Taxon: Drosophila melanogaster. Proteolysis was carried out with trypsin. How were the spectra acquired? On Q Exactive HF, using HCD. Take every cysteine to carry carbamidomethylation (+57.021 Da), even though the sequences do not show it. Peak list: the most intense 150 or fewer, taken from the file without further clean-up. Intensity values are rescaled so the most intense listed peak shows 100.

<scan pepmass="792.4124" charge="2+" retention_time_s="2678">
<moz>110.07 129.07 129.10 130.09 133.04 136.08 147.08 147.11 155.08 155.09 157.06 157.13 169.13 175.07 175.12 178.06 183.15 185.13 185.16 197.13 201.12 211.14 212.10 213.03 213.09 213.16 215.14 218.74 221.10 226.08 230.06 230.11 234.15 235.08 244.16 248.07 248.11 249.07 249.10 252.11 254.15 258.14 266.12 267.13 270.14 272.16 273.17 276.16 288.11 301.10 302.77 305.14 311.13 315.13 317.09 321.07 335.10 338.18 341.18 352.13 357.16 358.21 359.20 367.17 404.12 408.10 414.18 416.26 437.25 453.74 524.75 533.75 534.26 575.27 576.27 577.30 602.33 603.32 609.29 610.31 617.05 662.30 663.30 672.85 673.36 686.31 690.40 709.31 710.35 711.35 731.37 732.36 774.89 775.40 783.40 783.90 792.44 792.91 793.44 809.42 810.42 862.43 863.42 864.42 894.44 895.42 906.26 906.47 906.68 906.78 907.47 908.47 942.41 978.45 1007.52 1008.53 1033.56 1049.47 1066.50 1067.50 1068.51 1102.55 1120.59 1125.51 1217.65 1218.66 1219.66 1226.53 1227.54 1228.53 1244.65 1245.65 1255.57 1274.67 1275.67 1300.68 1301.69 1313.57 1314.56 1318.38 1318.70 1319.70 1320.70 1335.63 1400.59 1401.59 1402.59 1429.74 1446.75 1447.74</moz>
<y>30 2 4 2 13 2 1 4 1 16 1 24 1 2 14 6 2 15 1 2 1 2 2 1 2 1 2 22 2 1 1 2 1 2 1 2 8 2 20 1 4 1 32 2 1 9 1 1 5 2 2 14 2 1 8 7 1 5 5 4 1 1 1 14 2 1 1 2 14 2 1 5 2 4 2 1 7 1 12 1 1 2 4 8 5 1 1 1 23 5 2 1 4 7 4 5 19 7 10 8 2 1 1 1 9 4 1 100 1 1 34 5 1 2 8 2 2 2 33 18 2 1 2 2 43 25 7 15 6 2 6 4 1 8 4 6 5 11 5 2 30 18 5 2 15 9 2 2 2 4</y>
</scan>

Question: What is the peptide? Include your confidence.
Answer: HQTPIIYEGELQR
Reliability: 0.99
Close rivals: none

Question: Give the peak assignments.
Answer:
175.12 → y1+
416.26 → y3+
602.33 → y5+
731.37 → y6+
894.44 → y7+
1007.52 → y8+
1120.59 → y9+
1217.65 → y10+
1318.70 → y11+
1446.75 → y12+
266.12 → b2+
367.17 → b3+
690.40 → b6+
1300.68 → y11-H2O+
1429.74 → y12-NH3+
248.11 → b2-H2O+
249.10 → b2-NH3+
783.40 → precursor-H2O++
783.90 → precursor-NH3++
673.36 → internal-PIIYEG
110.07 → imm H
136.08 → imm Y
267.13 → b2+ isotope
1008.53 → y8+ isotope
1218.66 → y10+ isotope
1219.66 → y10+ 2nd isotope
1301.69 → y11-H2O+ isotope
1319.70 → y11+ isotope
1320.70 → y11+ 2nd isotope
Likely interfering peptide: ALSSCCPVTGDVYR/2 at m/z 792.86, with b2+ 185.13, b3+ 272.16, y2+ 338.18, b4+ 359.20, y3+ 437.25, y6+ 710.35, y7+ 809.42, y8+ 906.47, y9+ 1066.50, y10+ 1226.53, y11+ 1313.57, y12+ 1400.59